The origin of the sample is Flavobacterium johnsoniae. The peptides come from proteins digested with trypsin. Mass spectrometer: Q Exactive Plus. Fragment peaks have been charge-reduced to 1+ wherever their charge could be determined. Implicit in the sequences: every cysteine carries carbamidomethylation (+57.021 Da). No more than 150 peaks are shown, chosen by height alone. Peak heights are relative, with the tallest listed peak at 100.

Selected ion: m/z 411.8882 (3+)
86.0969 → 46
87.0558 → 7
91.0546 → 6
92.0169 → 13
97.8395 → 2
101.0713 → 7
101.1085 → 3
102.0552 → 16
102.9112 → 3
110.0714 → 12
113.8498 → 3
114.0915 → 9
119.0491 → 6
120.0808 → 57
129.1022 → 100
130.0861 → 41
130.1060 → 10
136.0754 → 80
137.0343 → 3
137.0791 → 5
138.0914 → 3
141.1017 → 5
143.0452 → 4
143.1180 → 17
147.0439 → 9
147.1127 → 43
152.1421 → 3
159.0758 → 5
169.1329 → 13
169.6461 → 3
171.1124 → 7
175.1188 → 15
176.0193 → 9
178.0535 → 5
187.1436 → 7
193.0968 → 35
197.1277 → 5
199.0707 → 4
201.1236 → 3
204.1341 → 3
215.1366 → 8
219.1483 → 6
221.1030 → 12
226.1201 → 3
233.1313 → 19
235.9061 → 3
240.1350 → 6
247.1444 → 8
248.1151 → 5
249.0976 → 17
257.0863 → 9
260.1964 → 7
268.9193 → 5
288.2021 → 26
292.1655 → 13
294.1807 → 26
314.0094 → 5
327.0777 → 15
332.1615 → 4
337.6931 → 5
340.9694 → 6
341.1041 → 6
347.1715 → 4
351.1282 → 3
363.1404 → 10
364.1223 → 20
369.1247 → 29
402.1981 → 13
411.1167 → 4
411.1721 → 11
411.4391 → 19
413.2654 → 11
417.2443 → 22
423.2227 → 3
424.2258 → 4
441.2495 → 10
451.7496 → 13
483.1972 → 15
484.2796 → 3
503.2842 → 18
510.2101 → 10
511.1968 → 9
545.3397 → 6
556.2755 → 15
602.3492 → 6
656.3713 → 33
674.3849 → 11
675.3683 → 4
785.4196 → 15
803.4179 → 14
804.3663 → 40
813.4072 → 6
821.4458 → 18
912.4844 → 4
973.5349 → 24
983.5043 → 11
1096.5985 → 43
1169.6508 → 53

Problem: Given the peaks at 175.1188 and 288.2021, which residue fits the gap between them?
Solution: The gap is 113.0833, which matches leucine or isoleucine (L/I), residue mass 113.0841.

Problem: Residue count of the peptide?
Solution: Length: 10 residues.

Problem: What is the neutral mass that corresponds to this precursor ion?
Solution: The value is 1232.643 Da, the product of (m/z − 1.00728) and 3.

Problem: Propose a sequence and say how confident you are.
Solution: M(ox)IAVEEKEIR (secure, 99%)

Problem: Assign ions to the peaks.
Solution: 175.1188 y1 +R; 288.2021 y2 +I; 417.2443 y3 +E; 545.3397 y4 +K; 674.3849 y5 +E; 337.6931 y5++; 803.4179 y6 +E; 451.7496 y7++ +V; 973.5349 y8 +A; 332.1615 b3 +M(ox)IA; 656.3713 y5-H2O; 785.4196 y6-H2O; 197.1277 b2-CH4SO; 233.1313 a2; 86.0969 imm. L/I; 101.1085 imm. K; 102.0552 imm. E

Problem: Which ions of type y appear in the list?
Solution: y1, y2, y3, y4, y5, y6, y7 and y8.

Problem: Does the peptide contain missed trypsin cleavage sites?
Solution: The chain stayed uncut after K7, which makes 1.